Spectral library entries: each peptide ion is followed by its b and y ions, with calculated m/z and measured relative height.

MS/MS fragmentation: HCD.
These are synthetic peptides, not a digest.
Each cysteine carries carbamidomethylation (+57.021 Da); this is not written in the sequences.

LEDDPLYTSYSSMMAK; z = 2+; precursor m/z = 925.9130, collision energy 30
147.113, 16 = y1; 218.150, 7 = y2; 243.134, 51 = b2; 349.190, 21 = y3; 358.161, 18 = b3
473.188, 23 = b4; 480.231, 6 = y4; 567.263, 17 = y5; 570.241, 10 = b5; 654.295, 24 = y6
683.325, 8 = b6; 689.823, 16 = y12++; 817.358, 24 = y7; 846.388, 8 = b7; 904.390, 49 = y8
1005.438, 100 = y9; 1168.501, 90 = y10; 1281.585, 28 = y11; 1378.638, 47 = y12

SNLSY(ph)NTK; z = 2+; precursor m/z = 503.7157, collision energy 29
147.113, 7 = y1; 202.082, 74 = b2; 248.160, 6 = y2; 315.166, 7 = b3; 346.636, 1 = y5++
362.203, 7 = y3; 403.178, 14 = y6++; 605.233, 47 = y4; 692.265, 100 = y5; 805.349, 72 = y6
919.392, 3 = y7

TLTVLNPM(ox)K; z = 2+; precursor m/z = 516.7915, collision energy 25
147.113, 3 = y1; 215.139, 42 = b2; 316.187, 10 = b3; 391.201, 16 = y3; 409.726, 8 = y7++
415.255, 3 = b4; 466.268, 2 = y8++; 505.244, 16 = y4; 528.339, 2 = b5; 618.328, 32 = y5
717.396, 19 = y6; 818.444, 100 = y7; 931.528, 2 = y8

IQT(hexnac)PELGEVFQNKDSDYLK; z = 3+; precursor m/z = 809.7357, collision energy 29
147.113, 7 = y1; 242.150, 45 = b2; 260.197, 5 = y2; 423.260, 8 = y3; 538.287, 2 = y4
625.319, 11 = y5; 629.309, 2 = y10++; 740.346, 6 = y6; 771.875, 6 = y13++; 772.372, 7 = b5
828.417, 9 = y14++; 868.441, 7 = y7; 892.939, 5 = y15++; 941.465, 100 = y16++; 942.478, 49 = b7
982.484, 8 = y8; 1093.529, 2 = y17++; 1110.543, 5 = y9; 1257.611, 10 = y10; 1356.679, 5 = y11
1542.743, 12 = y13; 1655.828, 3 = y14; 1881.923, 3 = y16

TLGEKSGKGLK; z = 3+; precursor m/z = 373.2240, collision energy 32
147.113, 53 = y1; 215.139, 17 = b2; 260.197, 12 = y2; 317.218, 41 = y3; 359.235, 25 = y7++
452.267, 73 = y9++; 502.335, 30 = y5; 508.809, 18 = y10++; 589.367, 100 = y6; 717.462, 42 = y7
903.526, 9 = y9

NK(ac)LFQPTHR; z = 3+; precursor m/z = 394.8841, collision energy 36
156.593, 4 = y2++; 175.119, 54 = y1; 255.643, 8 = y4++; 285.156, 79 = b2; 312.178, 27 = y2
398.240, 38 = b3; 413.226, 26 = y3; 510.278, 100 = y4; 545.308, 2 = b4; 638.337, 10 = y5
785.405, 11 = y6

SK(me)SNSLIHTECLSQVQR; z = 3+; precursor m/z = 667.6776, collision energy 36
175.119, 32 = y1; 230.150, 12 = b2; 441.246, 39 = b8++; 491.769, 6 = b9++; 518.257, 20 = b5
530.305, 11 = y4; 556.291, 10 = b10++; 617.337, 58 = y5; 629.304, 32 = y10++; 631.341, 47 = b6
636.306, 20 = b11++; 730.421, 37 = y6; 744.425, 84 = b7; 800.393, 7 = b14++; 886.441, 8 = y15++
890.451, 71 = y7; 1019.494, 72 = y8; 1120.542, 100 = y9; 1257.600, 11 = y10

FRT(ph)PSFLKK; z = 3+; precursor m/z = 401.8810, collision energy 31
147.113, 43 = y1; 194.650, 5 = y3++; 243.099, 9 = b3++; 268.184, 14 = y4++; 275.208, 68 = y2
304.177, 100 = b2; 335.141, 3 = b5++; 360.226, 15 = y6++; 388.292, 55 = y3; 485.191, 31 = b3
528.784, 4 = y8++; 535.360, 51 = y4; 622.392, 37 = y5; 669.276, 5 = b5; 816.344, 2 = b6